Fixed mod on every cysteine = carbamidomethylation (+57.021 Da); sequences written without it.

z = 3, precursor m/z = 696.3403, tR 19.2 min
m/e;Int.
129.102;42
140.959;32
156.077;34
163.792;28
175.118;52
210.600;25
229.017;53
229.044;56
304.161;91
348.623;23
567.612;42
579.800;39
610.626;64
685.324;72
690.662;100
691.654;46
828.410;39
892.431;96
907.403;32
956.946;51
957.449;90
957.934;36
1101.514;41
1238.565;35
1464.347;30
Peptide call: KEEERQEALRQQEEER
Conf.: tentative
Next best: none
Neutral mass: 2085.999 Da
What each peak is:
  175.118 y1
  304.161 y2
  579.800 y9^2
  567.612 y13^3
  610.626 y14^3
  892.431 b14^2
  956.946 b15^2
  957.449 y7-NH3
  690.662 p-NH3^3

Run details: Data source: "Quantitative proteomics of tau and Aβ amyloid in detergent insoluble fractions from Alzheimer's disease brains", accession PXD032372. Biological source: Homo sapiens. Recorded for this sample: material: frontal cortex; clinical group: Alzheimer's disease. Digestion protease: Lys-N. MS2 spectra: HCD, acquired on Orbitrap Eclipse.